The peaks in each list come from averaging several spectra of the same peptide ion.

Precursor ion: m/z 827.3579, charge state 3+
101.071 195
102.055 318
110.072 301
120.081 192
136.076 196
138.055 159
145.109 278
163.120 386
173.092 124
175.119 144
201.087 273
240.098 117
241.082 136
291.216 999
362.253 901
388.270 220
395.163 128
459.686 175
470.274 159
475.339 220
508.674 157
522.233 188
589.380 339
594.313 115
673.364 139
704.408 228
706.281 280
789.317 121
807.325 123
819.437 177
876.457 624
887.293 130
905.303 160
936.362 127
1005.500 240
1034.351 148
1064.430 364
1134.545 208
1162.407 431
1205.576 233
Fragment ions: 101.07 [Imm-Q] | 102.06 [Imm-E] | 120.08 [Imm-F] | 145.11 [intact tag] | 173.09 [int(AE-28)] | 201.09 [int(AE)] | 291.22 [y1] | 362.25 [y2] | 475.34 [y3] | 522.23 [b3] | 589.38 [y4] | 704.41 [y5] | 706.28 [b5-98] | 807.33 [b6-98] | 819.44 [y6] | 876.46 [y7] | 887.29 [b6-18] | 905.30 [b6] | 1005.50 [y8] | 1034.35 [b7] | 1064.43 [b8-98] | 1134.55 [y9] | 1162.41 [b8] | 1205.58 [y10]
Interpretation: [iTRAQ4plex]-FDDS[Phospho]DTEQIAEEGDDNLAK[iTRAQ4plex]
Estimated confidence: almost certain
Elemental formula: C94[13C]6H155N24[15N]2O45P; Calculated mass: 2479.0519 Da; Matched intensity: 73%; Backbone bonds with an ion: 14 of 18; Order taken from the database: F1-D3, S4-T6

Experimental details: The specimen is from Mus musculus. Fragmentation technique: HCD.